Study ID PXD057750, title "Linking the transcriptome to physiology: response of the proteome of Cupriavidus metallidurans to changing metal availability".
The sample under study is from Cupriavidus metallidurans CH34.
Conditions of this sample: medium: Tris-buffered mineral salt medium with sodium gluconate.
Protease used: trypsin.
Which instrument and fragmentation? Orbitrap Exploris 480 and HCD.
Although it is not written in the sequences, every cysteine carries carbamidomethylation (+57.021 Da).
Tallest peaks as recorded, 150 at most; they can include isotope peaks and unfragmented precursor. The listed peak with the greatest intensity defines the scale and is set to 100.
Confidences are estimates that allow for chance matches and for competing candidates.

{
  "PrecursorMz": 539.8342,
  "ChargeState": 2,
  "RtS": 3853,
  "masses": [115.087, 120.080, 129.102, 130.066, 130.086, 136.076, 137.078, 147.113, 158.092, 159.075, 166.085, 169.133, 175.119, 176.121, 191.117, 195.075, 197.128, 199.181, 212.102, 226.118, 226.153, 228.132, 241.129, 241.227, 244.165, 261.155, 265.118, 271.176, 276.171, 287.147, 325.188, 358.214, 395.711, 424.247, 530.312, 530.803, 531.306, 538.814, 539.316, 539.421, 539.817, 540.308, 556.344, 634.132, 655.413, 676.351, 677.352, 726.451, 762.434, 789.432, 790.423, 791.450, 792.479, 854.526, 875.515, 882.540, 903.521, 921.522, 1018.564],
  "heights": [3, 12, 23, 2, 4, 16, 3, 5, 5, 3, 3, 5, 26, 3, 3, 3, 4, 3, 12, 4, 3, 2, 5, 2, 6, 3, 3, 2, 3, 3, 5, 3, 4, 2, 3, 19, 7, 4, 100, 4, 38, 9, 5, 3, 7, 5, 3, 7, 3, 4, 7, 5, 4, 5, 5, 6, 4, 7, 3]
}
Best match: VPNIVVVNPK - 99%
Elemental formula: C50H87N13O13; Monoisotopic mass: 1077.6546 Da; Mass error: -0.7 ppm; Bonds covered: 5 of 9; Organism: Cupriavidus metallidurans; Peptide ends: one end was not made by the enzyme; Order not fixed by the main ion series: V1-P2, N3-I4, V6-N8
Fragment matches: 147.113 = y1 | 244.165 = y2 | 556.344 = y5 | 655.413 = y6 | 882.540 = y8 | 197.128 = b2 | 129.102 = y1-H2O | 130.086 = y1-NH3 | 226.153 = y2-H2O | 169.133 = a2